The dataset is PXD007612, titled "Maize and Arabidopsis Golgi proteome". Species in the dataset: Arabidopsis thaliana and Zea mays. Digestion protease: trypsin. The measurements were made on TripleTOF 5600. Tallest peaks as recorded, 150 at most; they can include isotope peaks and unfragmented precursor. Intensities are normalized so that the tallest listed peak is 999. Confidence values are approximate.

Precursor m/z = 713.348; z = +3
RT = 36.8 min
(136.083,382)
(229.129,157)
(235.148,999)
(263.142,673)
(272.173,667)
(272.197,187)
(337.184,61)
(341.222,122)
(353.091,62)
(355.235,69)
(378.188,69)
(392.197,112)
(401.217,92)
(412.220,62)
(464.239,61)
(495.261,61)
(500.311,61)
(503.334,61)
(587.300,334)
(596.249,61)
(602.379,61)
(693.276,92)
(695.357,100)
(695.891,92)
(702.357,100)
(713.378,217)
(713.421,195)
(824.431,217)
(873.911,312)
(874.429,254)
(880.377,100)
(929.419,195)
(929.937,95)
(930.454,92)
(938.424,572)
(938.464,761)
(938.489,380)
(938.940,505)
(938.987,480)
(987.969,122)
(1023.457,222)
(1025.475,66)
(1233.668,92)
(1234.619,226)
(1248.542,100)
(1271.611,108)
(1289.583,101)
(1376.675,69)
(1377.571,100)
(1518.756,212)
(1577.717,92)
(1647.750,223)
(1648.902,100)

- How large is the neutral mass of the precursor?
  From (m/z − 1.00728) × 3 we get 2137.022 Da.

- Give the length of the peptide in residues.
  The peptide is 17 residues long.

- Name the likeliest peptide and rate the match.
    YVEVEERPIGSEYWEPR (confidence 99%)

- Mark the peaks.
  - 235.148: a2+
- 263.142: b2+
- 272.173: y2+
- 392.197: b3+
- 401.217: y3+
- 587.300: y4+
- 695.357: y11++
- 873.911: y14++
- 929.937: y15-NH3++
- 938.464: y15++
- 987.969: y16++
- 1023.457: y8+
- 1518.756: y12+
- 1647.750: y13+

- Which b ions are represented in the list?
  b2 and b3.

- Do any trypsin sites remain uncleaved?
  None present.

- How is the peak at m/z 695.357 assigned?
  mz=695.357; ion=y11++; description=the last 11 residues (RPIGSEYWEPR), charge 2+

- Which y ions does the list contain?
  y2, y3, y4, y8, y11, y12, y13, y14, y15 and y16.